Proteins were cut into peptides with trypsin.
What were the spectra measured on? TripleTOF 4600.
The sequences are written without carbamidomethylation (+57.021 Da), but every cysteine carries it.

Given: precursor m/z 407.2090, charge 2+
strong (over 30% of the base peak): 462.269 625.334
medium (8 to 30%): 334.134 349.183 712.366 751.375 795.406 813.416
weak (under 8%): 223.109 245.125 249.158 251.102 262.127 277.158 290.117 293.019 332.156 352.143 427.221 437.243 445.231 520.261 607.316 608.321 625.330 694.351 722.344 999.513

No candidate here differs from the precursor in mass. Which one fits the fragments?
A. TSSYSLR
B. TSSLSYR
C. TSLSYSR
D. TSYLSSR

(D)

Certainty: 99%
Matched peaks: y(3) +SSR 349.183; y(4) +L 462.269; y(5) +Y 625.330; y(6) +S 712.366; b(3) +TSY 352.143; y(2)-NH3 245.125; y(3)-NH3 332.156; y(5)-H2O 607.316; y(6)-H2O 694.351; b(3)-H2O 334.134; SY-CO internal 223.109; SY internal 251.102